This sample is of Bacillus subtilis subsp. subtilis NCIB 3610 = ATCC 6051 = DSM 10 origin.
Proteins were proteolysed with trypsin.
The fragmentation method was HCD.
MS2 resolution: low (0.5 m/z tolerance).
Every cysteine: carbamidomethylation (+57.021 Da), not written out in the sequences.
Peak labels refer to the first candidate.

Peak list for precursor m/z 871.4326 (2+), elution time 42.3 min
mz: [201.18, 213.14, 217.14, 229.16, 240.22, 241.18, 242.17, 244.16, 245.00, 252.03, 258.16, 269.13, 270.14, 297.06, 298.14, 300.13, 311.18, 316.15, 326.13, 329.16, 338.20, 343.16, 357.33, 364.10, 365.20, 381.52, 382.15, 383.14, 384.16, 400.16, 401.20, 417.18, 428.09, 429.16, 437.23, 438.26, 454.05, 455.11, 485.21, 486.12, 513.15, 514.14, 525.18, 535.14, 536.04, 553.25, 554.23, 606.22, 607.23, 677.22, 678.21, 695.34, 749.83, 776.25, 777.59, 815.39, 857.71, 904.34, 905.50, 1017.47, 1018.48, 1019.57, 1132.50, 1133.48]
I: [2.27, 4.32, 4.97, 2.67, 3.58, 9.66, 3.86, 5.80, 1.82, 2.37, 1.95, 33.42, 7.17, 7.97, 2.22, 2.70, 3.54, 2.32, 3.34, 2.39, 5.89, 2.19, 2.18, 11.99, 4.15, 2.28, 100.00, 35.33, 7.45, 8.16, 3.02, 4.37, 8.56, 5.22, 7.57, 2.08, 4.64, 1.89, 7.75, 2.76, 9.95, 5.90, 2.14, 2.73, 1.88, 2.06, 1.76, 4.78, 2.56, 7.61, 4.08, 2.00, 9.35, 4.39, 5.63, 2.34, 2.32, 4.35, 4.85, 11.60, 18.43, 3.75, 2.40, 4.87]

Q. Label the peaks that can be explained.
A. 535.14 y(4), 606.22 y(5) +A, 677.22 y(6) +A, 776.25 y(7) +V, 904.34 y(8) +Q, 1017.47 y(9) +L, 1132.50 y(10) +D, 749.83 y(13)(2+) +HMP, 382.15 b(3) +IMH, 513.15 b(4) +M, 417.18 y(3)-NH3, 364.10 b(3)-H2O, 217.14 a(2), 485.21 a(4), 365.20 b(3)-H2O iso1, 383.14 b(3) iso1, 678.21 y(6) iso1

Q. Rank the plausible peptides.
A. IMHMPDLQVAATCVR (secure)

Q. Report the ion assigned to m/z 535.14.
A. At m/z 535.14 the ion is y(4), which denotes the last 4 residues (TCVR), charge 1+.